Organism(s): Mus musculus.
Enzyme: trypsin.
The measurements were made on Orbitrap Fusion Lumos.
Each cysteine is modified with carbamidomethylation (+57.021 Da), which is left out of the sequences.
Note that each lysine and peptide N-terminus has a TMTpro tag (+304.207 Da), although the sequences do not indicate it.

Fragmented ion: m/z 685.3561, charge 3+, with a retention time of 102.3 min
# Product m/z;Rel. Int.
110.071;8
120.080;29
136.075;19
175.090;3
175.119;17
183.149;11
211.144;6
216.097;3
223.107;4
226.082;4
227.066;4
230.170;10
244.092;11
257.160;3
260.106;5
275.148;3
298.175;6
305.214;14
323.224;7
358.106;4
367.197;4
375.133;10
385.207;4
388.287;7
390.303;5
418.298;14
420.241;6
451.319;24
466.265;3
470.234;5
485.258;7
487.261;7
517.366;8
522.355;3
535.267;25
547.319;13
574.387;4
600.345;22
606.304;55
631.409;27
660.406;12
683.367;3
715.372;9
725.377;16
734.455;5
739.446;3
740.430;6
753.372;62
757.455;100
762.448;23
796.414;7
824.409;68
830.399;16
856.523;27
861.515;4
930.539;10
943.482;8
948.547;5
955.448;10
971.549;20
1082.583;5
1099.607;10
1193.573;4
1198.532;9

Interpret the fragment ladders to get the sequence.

Precursor neutral mass is 2053.046 Da (m/z 685.3561, charge state 3+).

y-ion ladder, read starting at the C-terminus, from H2O plus a proton (19.018):
y1 175.119: +156.101 = R
y(n) 547.319: +372.200 = a gap, left open
y(n) 660.406: +113.087 = L/I
y(n) 757.455: +97.049 = P
y(n) 856.523: +99.068 = V
y(n) 971.549: +115.026 = D
y(n) 1099.607: +128.058 = Q
Last y ion to whole peptide (MH+): 954.45 = a gap, left open

b series, read from the N-terminus, starting from a proton (1.007):
b1 420.241: +419.234 = D with the terminal +304.21
b2 535.267: +115.026 = D
b3 606.304: +71.037 = A
b4 753.372: +147.068 = F
b5 824.409: +71.037 = A
b6 955.448: +131.039 = M
b8 1198.532: +243.084 = a gap that could be D + Q, or E + N, or G + W

Partial sequence: DDAFAMQDVPL(372.200 Da)R. L stands for leucine or isoleucine, which have the same mass.

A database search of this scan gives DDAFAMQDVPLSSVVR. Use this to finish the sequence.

372.200 = SSVV (calculated 372.201)
The whole peptide comes to 2053.047 Da, against 2053.046 measured.

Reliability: high, 99%
Explained peaks: 120.080 is F immonium; 175.119 is y_1; 183.149 is internal PL-CO; 211.144 is internal PL; 216.097 is internal QD-CO; 244.092 is internal QD; 257.160 is y_2-NH3; 260.106 is internal MQ; 298.175 is internal PLS; 305.214 is cleaved tag; 375.133 is internal MQD; 385.207 is internal PLSS; 420.241 is b_1; 535.267 is b_2; 547.319 is y_5; 606.304 is b_3; 660.406 is y_6; 725.377 is a_4; 739.446 is y_7-H2O; 740.430 is y_7-NH3; 753.372 is b_4; 757.455 is y_7; 796.414 is a_5; 824.409 is b_5; 856.523 is y_8; 955.448 is b_6; 971.549 is y_9; 1082.583 is y_10-NH3; 1099.607 is y_10; 1198.532 is b_8